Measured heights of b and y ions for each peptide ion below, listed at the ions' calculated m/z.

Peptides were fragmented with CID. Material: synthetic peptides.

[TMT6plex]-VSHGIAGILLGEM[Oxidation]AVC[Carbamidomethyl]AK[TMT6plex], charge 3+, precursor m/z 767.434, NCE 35
305.679   2 "b4++"
362.221   1 "b5++"
376.276   31 "y1+"
397.740   4 "b6++"
416.271   1 "b2+"
426.250   17 "b7++"
447.313   24 "y2+"
462.746   2 "y6++"
482.793   31 "b8++"
527.267   1 "y7++"
539.335   52 "b9++"
553.330   3 "b3+"
555.778   3 "y8++"
595.877   29 "b10++"
607.344   72 "y3+"
610.351   3 "b4+"
612.320   7 "y9++"
624.387   17 "b11++"
668.862   6 "y10++"
688.909   37 "b12++"
706.412   28 "y4+"
723.435   8 "b5+"
725.404   3 "y11++"
753.915   4 "y12++"
777.449   16 "y5+"
789.433   2 "y13++"
794.472   4 "b6+"
797.945   73 "b14++"
847.479   100 "b15++"
851.494   3 "b7+"
874.486   1 "y15++"
924.484   13 "y6+"
927.494   48 "b16++"
943.016   1 "y16++"
963.013   80 "b17++"
964.578   12 "b8+"
986.531   1 "y17++"
1053.527   10 "y7+"
1077.662   8 "b9+"
1110.548   27 "y8+"
1190.746   12 "b10+"
1223.633   7 "y9+"
1247.767   3 "b11+"
1336.717   2 "y10+"
1376.810   3 "b12+"

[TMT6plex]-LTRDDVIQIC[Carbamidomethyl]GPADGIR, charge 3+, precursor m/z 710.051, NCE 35
230.629   6 "y4++"
300.705   2 "b3++"
314.674   1 "y6++"
343.254   3 "b1+"
345.224   42 "y3+"
358.219   10 "b4++"
415.732   38 "b5++"
423.200   2 "y8++"
444.302   2 "b2+"
460.251   2 "y4+"
465.266   11 "b6++"
479.742   2 "y9++"
521.808   10 "b7++"
531.289   2 "y5+"
543.772   2 "y10++"
585.838   43 "b8++"
600.403   4 "b3+"
628.341   12 "y6+"
642.380   22 "b9++"
649.848   4 "y12++"
685.363   22 "y7+"
715.430   2 "b4+"
722.395   9 "b10++"
750.906   9 "b11++"
764.875   2 "y14++"
799.432   4 "b12++"
830.457   5 "b5+"
834.951   11 "b13++"
842.925   2 "y15++"
845.393   23 "y8+"
892.464   100 "b14++"
893.449   12 "y16++"
920.975   9 "b15++"
929.525   5 "b6+"
958.477   16 "y9+"
977.517   11 "b16++"
1042.609   10 "b7+"
1086.536   5 "y10+"
1170.668   8 "b8+"
1199.620   3 "y11+"
1283.752   4 "b9+"
1298.688   12 "y12+"
1413.715   2 "y13+"

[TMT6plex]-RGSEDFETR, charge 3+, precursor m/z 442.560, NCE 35
175.119   9 "y1+"
193.639   2 "b1++"
222.150   1 "b2++"
265.666   2 "b3++"
276.167   73 "y2+"
330.187   11 "b4++"
386.271   7 "b1+"
387.701   62 "b5++"
398.677   3 "y6++"
405.209   6 "y3+"
461.235   10 "b6++"
470.704   2 "y8++"
525.756   100 "b7++"
552.278   24 "y4+"
576.280   12 "b8++"
667.305   7 "y5+"

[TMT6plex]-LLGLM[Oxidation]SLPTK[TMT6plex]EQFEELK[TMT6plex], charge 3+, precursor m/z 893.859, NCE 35
343.254   29 "b1+"
376.276   14 "y1+"
456.338   29 "b2+"
489.360   14 "y2+"
513.360   14 "b3+"
618.402   14 "y3+"
626.444   14 "b4+"
747.445   14 "y4+"
829.502   29 "b11++"
853.990   100 "y10++"
860.511   14 "b6+"
910.532   29 "y11++"
954.048   29 "y12++"
973.595   14 "b7+"
1027.566   14 "y13++"
1096.108   14 "b15++"
1112.619   29 "y15++"
1152.650   14 "b16++"
1169.161   29 "y16++"

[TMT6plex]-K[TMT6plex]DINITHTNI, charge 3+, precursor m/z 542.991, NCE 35
246.145   14 "y2+"
347.193   14 "y3+"
351.731   79 "b2++"
408.273   7 "b3++"
465.295   7 "b4++"
484.251   93 "y4+"
521.837   86 "b5++"
572.361   43 "b6++"
640.890   100 "b7++"
691.414   79 "b8++"
748.435   21 "b9++"
925.510   7 "y8+"

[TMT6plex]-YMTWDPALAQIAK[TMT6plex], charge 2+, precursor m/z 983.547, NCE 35
376.276   7 "y1+"
393.234   6 "b1+"
447.313   8 "y2+"
524.274   7 "b2+"
560.397   5 "y3+"
625.322   10 "b3+"
671.390   2 "y10++"
688.456   5 "y4+"
759.493   10 "y5+"
811.401   8 "b4+"
872.577   5 "y6+"
926.428   100 "b5+"
943.614   4 "y7+"
1023.481   2 "b6+"
1040.667   90 "y8+"
1094.518   5 "b7+"
1155.693   13 "y9+"
1207.602   6 "b8+"
1278.639   6 "b9+"
1341.773   7 "y10+"
1406.698   3 "b10+"
1442.820   6 "y11+"
1519.782   4 "b11+"
1573.861   4 "y12+"
1590.819   3 "b12+"

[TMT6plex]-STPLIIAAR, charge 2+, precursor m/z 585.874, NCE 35
175.119   11 "y1+"
246.156   2 "y2+"
317.202   26 "b1+"
418.250   34 "b2+"
427.777   20 "y8++"
430.277   9 "y4+"
543.361   7 "y5+"
628.387   40 "b4+"
656.445   3 "y6+"
741.471   100 "b5+"
753.498   83 "y7+"
854.546   74 "y8+"
925.592   37 "b7+"
996.629   33 "b8+"

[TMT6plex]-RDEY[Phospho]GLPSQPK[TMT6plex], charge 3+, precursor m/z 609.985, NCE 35
237.168   3 "y2++"
251.153   2 "b2++"
301.197   1 "y3++"
315.674   2 "b3++"
376.276   9 "y1+"
386.271   1 "b1+"
393.240   32 "y5++"
437.189   3 "b4++"
449.782   1 "y6++"
465.700   26 "b5++"
473.328   100 "y2+"
501.298   5 "b2+"
522.242   52 "b6++"
570.768   13 "b7++"
601.387   4 "y3+"
614.284   2 "b8++"
664.328   9 "y9++"
678.313   49 "b9++"
688.419   9 "y4+"
785.472   34 "y5+"
930.392   3 "b5+"
1043.476   47 "b6+"

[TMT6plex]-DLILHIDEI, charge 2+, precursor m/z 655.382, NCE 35
345.197   2 "b1+"
411.258   48 "b5++"
458.281   3 "b2+"
467.800   12 "b6++"
489.255   2 "y4+"
525.313   63 "b7++"
571.365   14 "b3+"
589.835   100 "b8++"
626.314   15 "y5+"
684.449   35 "b4+"
739.398   4 "y6+"
821.508   15 "b5+"
934.592   3 "b6+"
965.567   1 "y8+"